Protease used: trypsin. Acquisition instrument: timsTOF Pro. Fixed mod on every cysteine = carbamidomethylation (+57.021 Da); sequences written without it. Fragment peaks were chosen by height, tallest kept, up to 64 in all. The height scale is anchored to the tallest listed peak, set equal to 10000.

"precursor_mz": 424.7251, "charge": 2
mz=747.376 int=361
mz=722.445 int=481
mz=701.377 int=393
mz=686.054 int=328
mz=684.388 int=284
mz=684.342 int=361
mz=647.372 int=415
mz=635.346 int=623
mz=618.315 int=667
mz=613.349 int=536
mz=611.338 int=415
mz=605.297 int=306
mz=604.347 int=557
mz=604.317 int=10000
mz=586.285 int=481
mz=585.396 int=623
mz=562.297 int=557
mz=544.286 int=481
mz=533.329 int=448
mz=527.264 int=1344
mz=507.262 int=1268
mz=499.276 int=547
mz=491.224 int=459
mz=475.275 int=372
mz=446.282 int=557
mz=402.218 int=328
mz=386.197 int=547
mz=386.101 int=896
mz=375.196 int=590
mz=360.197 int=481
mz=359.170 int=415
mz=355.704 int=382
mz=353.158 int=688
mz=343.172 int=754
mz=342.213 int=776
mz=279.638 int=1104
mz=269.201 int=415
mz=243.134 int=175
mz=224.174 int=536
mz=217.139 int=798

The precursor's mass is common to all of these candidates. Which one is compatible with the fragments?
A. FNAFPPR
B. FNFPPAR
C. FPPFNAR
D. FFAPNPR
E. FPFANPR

Option: C; peptide: FPPFNAR. b and y ions matched: 1 for A, 1 for B, 4 for C, 1 for D and 2 for E.

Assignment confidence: almost certain, 98%
Interpreted peaks: 343.172 (y3-NH3), 359.170 (internal PFN), 360.197 (y3), 507.262 (y4), 527.264 (internal PPFNA), 604.317 (y5), 684.342 (y6-NH3), 701.377 (y6)